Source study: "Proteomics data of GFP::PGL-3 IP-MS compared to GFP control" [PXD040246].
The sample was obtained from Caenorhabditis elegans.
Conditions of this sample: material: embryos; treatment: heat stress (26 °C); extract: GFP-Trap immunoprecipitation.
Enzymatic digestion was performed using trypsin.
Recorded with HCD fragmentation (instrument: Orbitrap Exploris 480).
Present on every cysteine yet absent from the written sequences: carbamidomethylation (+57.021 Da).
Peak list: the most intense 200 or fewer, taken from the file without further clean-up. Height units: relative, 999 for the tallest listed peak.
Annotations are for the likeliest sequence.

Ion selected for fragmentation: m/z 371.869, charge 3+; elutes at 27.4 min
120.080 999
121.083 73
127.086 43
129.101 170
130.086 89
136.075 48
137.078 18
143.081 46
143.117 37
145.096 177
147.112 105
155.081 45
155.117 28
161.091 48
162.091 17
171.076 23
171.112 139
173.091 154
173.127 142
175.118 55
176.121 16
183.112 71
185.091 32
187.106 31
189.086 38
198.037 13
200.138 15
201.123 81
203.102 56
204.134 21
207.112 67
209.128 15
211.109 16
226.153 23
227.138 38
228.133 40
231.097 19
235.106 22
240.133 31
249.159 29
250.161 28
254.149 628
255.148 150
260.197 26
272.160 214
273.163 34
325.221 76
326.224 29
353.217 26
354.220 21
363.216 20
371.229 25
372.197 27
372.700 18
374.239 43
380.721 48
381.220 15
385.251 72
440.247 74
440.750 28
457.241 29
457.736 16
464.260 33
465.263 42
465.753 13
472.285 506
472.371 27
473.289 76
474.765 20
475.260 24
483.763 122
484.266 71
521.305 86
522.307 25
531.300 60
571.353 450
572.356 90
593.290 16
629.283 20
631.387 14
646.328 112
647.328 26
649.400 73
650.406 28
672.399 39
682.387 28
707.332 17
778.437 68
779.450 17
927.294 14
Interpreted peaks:
y1 +K 147.112
y2 +L 260.197
y3 +N 374.239
y4 +F 521.305
y5 +K 649.400
y6 +E 778.437
y7 2+ +T 440.247
y8 2+ +S 483.763
b2 +FS 235.106
b5 +TEK 593.290
y1-H2O 129.101
y1-NH3 130.086
y6-H2O 2+ 380.721
a2 207.112
imm(F) 120.080
imm(F) isotope 121.083
y6-H2O 2+ isotope 381.220
y7 2+ isotope 440.750
y8 2+ isotope 484.266
y4 isotope 522.307
y5 isotope 650.406
ID: FSTEKFNLK
Estimated probability: 0.99
Chemical formula: C52H80N12O15
Explained intensity: 33%
From protein: Large ribosomal subunit protein eL28 (rpl-28, Q21930)
Location: 27-35
Organism: Caenorhabditis elegans
Order not shown by the fragments: none